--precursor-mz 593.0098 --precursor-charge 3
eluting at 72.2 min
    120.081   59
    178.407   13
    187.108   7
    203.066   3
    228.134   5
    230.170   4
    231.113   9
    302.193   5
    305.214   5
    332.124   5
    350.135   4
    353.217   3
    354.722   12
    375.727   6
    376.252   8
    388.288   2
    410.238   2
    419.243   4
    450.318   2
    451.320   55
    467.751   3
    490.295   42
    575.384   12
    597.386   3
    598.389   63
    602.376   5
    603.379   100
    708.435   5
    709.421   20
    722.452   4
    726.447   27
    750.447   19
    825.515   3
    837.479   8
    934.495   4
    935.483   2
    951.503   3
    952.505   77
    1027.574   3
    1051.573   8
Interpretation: (+304.21)-ANLFSDVQFK(+304.21)
Conf.: 99%
Competing matches: -
Modifications: a TMTpro tag on the N-terminus and a TMTpro tag on K10
Precursor error: +0.5 ppm
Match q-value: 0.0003
Protein match: X-ray repair cross-complementing protein 6 (XRCC6, P12956)
Location: 151-160
Species: Homo sapiens
Observed mass: 1776.008 Da
Peptide ends: one end was not made by the enzyme
Ions assigned: b3 (603.38), b6 (952.51), y2 (598.39), imm. F (120.08), y1 (451.32), b2 (490.30), y3 (726.45), y3-17 (709.42), b4 (750.45), a3 (575.38), b7 (1051.57), b5 (837.48), b1 (376.25), internal FSD-18 (332.12), y3-18 (708.44), whole tag (305.21), internal NL (228.13), internal FSD (350.14), a4 (722.45), b6-18 (934.50), y4 (825.52), y6 (1027.57), internal SD (203.07), b6-17 (935.48)

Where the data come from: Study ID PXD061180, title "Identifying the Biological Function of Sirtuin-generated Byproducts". The sample derives from Homo sapiens. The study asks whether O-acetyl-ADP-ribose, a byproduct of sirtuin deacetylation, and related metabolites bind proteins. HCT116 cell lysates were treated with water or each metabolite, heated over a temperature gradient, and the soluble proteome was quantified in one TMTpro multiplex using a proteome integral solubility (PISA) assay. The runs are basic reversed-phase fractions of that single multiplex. The sample: strain: HCT116; material: cell lysate; extract: soluble fraction after 48-58 °C heat gradient; multiplexed treatments: water control, O-acetyl-ADP-ribose, ADP-ribose, nicotinamide, NAD, AMP (1 mM each). Peptides were generated by digestion with trypsin. Run on Orbitrap Fusion Lumos, fragmented with HCD.